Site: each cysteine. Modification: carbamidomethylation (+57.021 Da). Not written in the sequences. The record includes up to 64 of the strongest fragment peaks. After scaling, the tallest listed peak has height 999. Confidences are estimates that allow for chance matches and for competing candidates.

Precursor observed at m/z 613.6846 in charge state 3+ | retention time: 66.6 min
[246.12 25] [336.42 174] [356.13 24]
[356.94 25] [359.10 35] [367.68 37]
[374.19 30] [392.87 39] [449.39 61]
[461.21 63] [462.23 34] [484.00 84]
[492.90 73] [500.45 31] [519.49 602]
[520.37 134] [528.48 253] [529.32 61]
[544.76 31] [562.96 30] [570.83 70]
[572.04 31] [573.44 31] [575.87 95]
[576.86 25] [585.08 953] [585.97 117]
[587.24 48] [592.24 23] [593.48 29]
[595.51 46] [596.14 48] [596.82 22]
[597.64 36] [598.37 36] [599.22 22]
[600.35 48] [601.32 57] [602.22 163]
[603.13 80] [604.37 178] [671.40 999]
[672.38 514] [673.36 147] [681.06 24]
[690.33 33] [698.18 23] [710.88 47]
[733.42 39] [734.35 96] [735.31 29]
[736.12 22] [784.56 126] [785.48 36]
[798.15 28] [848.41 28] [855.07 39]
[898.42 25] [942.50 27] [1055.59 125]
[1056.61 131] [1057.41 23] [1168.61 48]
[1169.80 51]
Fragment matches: y2 +AR at 246.12 | y3 +Q at 374.19 | y4 +S at 461.21 | y6 +PI at 671.40 | y6++ at 336.42 | y7 +L at 784.56 | y9 +SA at 942.50 | b7 at 734.35 | b7++ at 367.68 | b8++ +Y at 449.39 | b9++ +S at 492.90 | b10 +A at 1055.59 | b10++ at 528.48 | b11 +L at 1168.61 | b11++ at 585.08 | b14++ +PIS at 733.42 | b9-H2O++ at 484.00 | b10-H2O++ at 519.49 | b11-H2O++ at 575.87 | y6 isotope at 672.38 | b7 isotope at 735.31 | y7 isotope at 785.48
Assignment: HIALIDAYSALPISQAR (prob. 99%)
Modifications: none
Chemical formula: C83H135N23O24
Calculated monoisotopic mass: 1838.0050 Da
Error: +14.6 ppm
Stretches of unproven order: H1-A7, P12-I13, A16-R17

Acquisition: Recorded for this sample: organism: Azotobacter chroococcum; strain: NCIMB 8003; material: cells. Digestion enzyme: trypsin. MS/MS on Orbitrap Fusion, fragmentation by CID. Low-resolution MS/MS; allow 0.5 m/z on fragment masses.